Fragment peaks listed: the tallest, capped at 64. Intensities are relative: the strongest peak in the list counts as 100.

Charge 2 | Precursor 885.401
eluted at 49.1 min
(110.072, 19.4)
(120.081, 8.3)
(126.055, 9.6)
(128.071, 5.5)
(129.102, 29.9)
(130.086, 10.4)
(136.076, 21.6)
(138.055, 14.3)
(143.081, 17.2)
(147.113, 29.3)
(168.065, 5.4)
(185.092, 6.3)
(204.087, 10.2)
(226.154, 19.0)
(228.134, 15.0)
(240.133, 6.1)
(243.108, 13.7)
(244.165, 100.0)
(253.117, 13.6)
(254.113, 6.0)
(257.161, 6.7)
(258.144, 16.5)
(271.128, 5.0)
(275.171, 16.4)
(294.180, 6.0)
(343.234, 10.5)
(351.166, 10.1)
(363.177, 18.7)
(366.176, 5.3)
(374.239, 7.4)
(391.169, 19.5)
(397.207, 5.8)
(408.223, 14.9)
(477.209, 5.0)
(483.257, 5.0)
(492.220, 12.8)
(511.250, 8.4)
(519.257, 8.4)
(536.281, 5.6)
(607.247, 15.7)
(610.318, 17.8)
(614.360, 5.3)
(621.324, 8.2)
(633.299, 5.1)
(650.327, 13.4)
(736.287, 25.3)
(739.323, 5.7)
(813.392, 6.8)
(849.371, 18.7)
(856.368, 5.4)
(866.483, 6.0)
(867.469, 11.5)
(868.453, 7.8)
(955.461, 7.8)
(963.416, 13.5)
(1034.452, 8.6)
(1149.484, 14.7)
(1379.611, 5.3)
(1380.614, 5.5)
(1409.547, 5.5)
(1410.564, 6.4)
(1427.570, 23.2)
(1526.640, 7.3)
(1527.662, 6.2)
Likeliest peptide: (pyro)-QAAHTDEINADYDVPK
Chance of being right: 0.99
Could also be: none in contention
Mods: cyclisation to pyroglutamate on the N-terminus | Molecular formula: C76H112N20O29 | Theoretical neutral mass: 1768.7904 Da | Intensity explained: 58% | Bond coverage: 12 of 15 | From protein: Nucleolar complex protein 2 (Noc2, Q9VIF0) | Position in protein: 652-667 | Species: Drosophila melanogaster | Measured neutral mass: 1768.787 Da | Order taken from the database: Q1-A3, Y12-D13
Marked peaks: immonium H at 110.072, y1-H2O at 129.102, y1-NH3 at 130.086, immonium Y at 136.076, internal-AA at 143.081, y1 at 147.113, y2-H2O at 226.154, internal-IN at 228.134, y2 at 244.165, b3 at 254.113, y3 at 343.234, a4 at 363.177, b4 at 391.169, b5 at 492.220, b6 at 607.247, y5 at 621.324, b7 at 736.287, b8 at 849.371, b9 at 963.416, b10 at 1034.452, b11 at 1149.484, b13-H2O at 1409.547, b13 at 1427.570, b14 at 1526.640

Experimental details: The sample comes from Drosophila melanogaster. Proteins were proteolysed with trypsin. Spectra were recorded on Q Exactive using HCD fragmentation.